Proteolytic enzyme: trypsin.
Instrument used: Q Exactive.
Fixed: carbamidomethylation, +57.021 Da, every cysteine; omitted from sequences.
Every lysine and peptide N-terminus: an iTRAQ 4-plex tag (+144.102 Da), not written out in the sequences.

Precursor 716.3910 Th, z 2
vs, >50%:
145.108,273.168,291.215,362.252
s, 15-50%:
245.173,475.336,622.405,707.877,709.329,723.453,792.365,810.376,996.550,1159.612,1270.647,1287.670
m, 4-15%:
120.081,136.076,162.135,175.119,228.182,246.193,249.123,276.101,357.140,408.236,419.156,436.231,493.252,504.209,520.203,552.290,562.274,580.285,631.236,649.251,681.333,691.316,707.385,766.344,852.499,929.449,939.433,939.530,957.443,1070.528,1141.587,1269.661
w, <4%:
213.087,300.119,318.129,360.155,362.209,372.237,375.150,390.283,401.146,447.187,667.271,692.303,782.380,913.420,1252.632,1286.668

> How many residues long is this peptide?
10 amino acid residues.

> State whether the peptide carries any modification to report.
No, there is none to report.

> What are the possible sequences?
QYGSETFLAK (confidence 0.99)

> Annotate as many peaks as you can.
291.215 = y1 | 362.252 = y2 | 475.336 = y3 | 622.405 = y4 | 723.453 = y5 | 852.499 = y6 | 939.530 = y7 | 996.550 = y8 | 1159.612 = y9 | 273.168 = b1 | 436.231 = b2 | 493.252 = b3 | 580.285 = b4 | 709.329 = b5 | 810.376 = b6 | 957.443 = b7 | 1070.528 = b8 | 562.274 = b4-H2O | 691.316 = b5-H2O | 692.303 = b5-NH3 | 792.365 = b6-H2O | 939.433 = b7-H2O | 245.173 = a1 | 408.236 = a2 | 552.290 = a4 | 681.333 = a5 | 782.380 = a6 | 929.449 = a7 | 707.385 = p-H2O^2+ | 707.877 = p-NH3^2+ | 249.123 = int TF | 300.119 = int SET-H2O | 318.129 = int SET | 362.209 = int TFL | 375.150 = int GSET | 120.081 = Imm-F | 136.076 = Imm-Y | 145.108 = intact tag

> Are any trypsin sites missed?
There are none.

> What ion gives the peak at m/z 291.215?
The peak at m/z 291.215 is assigned to y1, which represents the last residue (K), charge 1+.

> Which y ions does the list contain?
y1, y2, y3, y4, y5, y6, y7, y8 and y9.